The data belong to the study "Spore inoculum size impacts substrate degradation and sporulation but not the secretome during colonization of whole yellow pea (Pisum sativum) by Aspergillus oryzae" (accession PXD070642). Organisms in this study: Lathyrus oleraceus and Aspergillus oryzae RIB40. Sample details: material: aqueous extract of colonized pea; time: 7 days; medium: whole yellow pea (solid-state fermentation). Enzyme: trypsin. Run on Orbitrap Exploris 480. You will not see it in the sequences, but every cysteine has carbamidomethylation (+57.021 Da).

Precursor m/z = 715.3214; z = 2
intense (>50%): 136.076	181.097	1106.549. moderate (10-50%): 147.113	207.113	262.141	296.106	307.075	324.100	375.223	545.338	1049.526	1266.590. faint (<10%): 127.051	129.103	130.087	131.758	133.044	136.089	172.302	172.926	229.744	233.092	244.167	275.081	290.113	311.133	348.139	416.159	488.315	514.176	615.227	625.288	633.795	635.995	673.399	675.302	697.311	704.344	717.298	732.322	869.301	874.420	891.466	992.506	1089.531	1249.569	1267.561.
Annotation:
147.11  y1
262.14  y2
375.22  y3
488.32  y4
545.34  y5
673.40  y6
891.47  y7
992.51  y8
1049.53  y9
1106.55  y10
1266.59  y11
633.80  y11++
324.10  b2
129.10  y1-H2O
130.09  y1-NH3
874.42  y7-NH3
1089.53  y10-NH3
1249.57  y11-NH3
625.29  y11-NH3++
296.11  a2
275.08  internal CGG
133.04  immonium C(cam)
136.08  immonium Y
Candidate sequences: {"YCGGTW[Dioxidation]QGIIDK": "90%"}
Modifications: dioxidation on W6 | Monoisotopic mass: 1428.6344 Da | Error: -4.3 ppm | Backbone bonds with an ion: 11 of 11 | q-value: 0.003 | Precursor neutral mass: 1428.628 Da | Order not shown by the fragments: none